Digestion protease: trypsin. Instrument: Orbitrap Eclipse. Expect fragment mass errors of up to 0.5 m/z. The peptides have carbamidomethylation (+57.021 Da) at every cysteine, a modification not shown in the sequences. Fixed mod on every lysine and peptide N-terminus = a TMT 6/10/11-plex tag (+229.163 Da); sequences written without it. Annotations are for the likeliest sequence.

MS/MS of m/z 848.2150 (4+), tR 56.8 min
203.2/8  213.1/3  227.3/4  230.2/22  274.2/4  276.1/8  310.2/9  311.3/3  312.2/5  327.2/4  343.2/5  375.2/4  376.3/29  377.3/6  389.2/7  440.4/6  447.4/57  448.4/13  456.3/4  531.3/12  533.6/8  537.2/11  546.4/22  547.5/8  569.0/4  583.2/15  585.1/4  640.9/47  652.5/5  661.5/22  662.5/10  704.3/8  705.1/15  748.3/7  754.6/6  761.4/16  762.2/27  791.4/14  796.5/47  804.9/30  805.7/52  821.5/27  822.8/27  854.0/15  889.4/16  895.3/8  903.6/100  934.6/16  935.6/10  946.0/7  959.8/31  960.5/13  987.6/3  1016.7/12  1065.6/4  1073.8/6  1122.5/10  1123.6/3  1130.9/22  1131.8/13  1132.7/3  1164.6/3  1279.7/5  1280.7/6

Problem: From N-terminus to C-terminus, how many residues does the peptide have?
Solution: 23 residues.

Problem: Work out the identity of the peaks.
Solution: 376.3 is y1 +K, 447.4 is y2 +A, 546.4 is y3 +V, 661.5 is y4 +D, 821.5 is y5 +C, 934.6 is y6 +L, 440.4 is b3 2+ +YKE, 1065.6 is b4 +W, 1164.6 is b5 +V, 583.2 is b5 2+, 1279.7 is b6 +D, 761.4 is b8 2+ +QN, 804.9 is b9 2+ +S, 959.8 is b12 2+ +PVL, 1130.9 is b15 2+ +LND, 377.3 is y1 isotope, 448.4 is y2 isotope, 547.5 is y3 isotope, 662.5 is y4 isotope, 935.6 is y6 isotope

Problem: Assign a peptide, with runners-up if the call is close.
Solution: YKEWVDQNSPVLLNDPVLCDVAK
Conf.: very strong

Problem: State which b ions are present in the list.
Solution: b3, b4, b5, b6, b8, b9, b12 and b15.